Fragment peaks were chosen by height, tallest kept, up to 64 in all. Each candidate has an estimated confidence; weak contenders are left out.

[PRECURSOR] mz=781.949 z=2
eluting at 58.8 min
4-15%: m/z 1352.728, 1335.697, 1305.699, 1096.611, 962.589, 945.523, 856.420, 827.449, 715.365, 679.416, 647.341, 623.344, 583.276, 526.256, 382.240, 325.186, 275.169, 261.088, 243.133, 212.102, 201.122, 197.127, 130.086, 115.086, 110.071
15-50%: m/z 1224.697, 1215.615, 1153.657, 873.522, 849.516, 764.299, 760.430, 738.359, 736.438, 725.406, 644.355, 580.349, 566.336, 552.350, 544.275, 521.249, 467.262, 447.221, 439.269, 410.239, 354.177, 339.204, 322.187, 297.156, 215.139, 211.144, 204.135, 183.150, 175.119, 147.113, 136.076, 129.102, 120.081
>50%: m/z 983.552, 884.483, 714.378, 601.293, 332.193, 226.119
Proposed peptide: LPQAGIVGIIGPN[+0.9840]GAGK
Estimated probability: 0.99
Other possibilities: none in contention
Chemical formula: C70H119N19O21
Bond coverage: 16 of 16
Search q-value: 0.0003
Peak assignments: 129.102: y1-H2O | 130.086: y1-NH3 | 147.113: y1 | 183.150: a2 | 204.135: y2 | 211.144: b2 | 226.119: internal-PQ | 275.169: y3 | 297.156: internal-PQA | 332.193: y4 | 339.204: b3 | 354.177: internal-PQAG | 410.239: b4 | 439.269: a5 | 447.221: y5 | 467.262: b5 | 544.275: y6 | 552.350: a6 | 580.349: b6 | 601.293: y7 | 679.416: b7 | 714.378: y8 | 725.406: y16 2+ | 736.438: b8 | 849.516: b9 | 884.483: y10 | 983.552: y11 | 1153.657: y13 | 1224.697: y14

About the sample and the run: Organism(s): Maribacter sp. MAR_2009_72. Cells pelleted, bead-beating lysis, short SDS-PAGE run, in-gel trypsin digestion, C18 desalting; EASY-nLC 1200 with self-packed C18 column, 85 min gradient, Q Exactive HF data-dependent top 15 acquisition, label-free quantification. The sample: strain: MAR_2009_72 (DSM 29384); material: cells; medium: HaHa_100V with 0.3 g/L casamino acids; treatment: galactose; dose: 2 g/L; time: harvest at OD600 0.25. The proteins had been digested by trypsin. Instrument: Q Exactive HF (fragmentation by HCD).